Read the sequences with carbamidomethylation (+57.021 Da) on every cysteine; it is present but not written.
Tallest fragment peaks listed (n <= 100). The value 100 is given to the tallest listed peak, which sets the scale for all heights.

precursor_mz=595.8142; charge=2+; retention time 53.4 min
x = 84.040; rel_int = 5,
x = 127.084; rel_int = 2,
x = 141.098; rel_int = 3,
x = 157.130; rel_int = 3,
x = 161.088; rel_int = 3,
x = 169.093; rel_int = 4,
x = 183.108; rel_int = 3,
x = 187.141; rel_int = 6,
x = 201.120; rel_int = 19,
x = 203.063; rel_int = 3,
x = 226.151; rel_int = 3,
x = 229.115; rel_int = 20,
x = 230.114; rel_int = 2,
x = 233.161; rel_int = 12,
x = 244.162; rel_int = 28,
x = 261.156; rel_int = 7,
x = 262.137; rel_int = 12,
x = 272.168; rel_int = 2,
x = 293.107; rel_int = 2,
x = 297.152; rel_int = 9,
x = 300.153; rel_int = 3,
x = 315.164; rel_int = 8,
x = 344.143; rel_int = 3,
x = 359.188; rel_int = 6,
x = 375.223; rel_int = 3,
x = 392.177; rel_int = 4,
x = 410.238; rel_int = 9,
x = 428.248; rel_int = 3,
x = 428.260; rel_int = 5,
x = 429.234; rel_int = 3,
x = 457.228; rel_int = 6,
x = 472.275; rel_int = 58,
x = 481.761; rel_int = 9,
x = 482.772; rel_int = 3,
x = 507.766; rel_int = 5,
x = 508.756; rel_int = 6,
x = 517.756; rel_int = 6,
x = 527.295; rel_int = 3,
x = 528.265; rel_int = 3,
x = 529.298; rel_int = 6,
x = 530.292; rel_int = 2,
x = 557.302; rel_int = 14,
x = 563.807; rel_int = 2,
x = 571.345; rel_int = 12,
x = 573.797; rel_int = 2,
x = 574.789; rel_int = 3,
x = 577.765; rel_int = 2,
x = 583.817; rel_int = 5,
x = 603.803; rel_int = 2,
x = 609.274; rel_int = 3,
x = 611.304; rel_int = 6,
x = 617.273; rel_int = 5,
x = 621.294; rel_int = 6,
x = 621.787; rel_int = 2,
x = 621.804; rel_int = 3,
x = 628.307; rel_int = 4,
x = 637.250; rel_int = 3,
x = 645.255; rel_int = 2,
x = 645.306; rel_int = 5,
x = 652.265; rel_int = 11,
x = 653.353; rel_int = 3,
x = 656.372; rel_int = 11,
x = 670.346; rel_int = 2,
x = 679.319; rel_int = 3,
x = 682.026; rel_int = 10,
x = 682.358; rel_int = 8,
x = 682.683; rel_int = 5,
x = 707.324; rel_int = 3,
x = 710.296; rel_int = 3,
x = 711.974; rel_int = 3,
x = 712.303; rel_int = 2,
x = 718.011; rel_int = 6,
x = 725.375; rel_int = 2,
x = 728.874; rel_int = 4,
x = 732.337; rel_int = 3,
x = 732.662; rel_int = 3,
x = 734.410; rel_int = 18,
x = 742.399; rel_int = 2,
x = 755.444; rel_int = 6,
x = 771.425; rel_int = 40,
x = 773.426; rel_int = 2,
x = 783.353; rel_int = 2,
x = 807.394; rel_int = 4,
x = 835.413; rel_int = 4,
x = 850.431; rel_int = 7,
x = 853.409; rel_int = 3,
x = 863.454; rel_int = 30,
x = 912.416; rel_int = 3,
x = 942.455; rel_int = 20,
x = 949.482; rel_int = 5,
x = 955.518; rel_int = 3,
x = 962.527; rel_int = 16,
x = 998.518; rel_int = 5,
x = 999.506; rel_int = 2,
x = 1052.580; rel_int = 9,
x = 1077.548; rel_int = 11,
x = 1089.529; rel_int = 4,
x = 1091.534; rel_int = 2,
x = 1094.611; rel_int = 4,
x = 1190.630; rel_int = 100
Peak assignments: 262.14 = y2; 375.22 = y3; 472.28 = y4; 571.35 = y5; 734.41 = y6; 863.45 = y7; 962.53 = y8; 481.76 = y8^2; 1077.55 = y9; 229.12 = b2; 457.23 = b4; 359.19 = y6-NH3^2; 201.12 = a2; 429.23 = a4; 1190.63 = precursor; 344.14 = int(DVE); 392.18 = int(VEY)
Sequence: LDVEYVPIDK - 0.90
Modifications: none
Chemical formula: C55H87N11O18
Monoisotopic mass: 1189.6231 Da
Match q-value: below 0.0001
Measured neutral mass: 1189.614 Da
Residues whose order the peaks leave open: D9-K10

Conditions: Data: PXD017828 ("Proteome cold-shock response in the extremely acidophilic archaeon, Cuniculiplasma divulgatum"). The biological source of the sample is Cuniculiplasma divulgatum. The sample: strain: S5 (JCM 30642T); material: cells; medium: modified DSMZ medium 88. Proteins were digested with trypsin.